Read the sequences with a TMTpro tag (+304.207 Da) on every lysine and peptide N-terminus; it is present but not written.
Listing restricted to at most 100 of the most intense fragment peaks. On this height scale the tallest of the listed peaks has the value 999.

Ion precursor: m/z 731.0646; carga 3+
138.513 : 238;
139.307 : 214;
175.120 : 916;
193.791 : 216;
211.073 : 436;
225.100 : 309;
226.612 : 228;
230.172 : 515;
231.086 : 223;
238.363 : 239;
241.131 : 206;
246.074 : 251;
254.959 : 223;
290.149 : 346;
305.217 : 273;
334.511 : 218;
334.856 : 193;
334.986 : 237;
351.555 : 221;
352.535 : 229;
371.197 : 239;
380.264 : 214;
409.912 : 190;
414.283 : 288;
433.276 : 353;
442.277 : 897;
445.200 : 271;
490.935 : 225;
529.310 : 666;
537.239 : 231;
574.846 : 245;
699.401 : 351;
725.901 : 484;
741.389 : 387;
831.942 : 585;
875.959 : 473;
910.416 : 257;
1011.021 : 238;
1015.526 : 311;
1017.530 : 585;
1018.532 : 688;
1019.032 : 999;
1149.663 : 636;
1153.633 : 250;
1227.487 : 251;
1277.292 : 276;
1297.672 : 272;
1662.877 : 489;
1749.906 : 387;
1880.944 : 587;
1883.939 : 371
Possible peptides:
1. HSPDTAEGQLKEDR (probable)
Calculated mass: 2190.1526 Da | Precursor mass error: +8.8 ppm | Bonds covered: 6 of 13 | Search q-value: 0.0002 | From protein: Rapamycin-insensitive companion of mTOR (Rictor, Q6QI06) | Organism: Mus musculus | Stretches of unproven order: P3-D4, T5-E7, G8-E12
Assignments: 175.120 y1, 290.149 y2, 305.217 tag ion, 371.197 b4++, 414.283 a1, 442.277 b1, 529.310 b2, 725.901 y10++, 741.389 b4, 831.942 y12++, 1149.663 y7, 1662.877 y12, 1749.906 y13

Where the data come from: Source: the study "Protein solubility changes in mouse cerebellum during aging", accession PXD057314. Derived from Mus musculus. Experimental condition: run type: fraction series; material: cerebellum; fraction: 42. Protease: trypsin. For these measurements the instrument was Orbitrap Exploris 480 and fragmentation was done by HCD.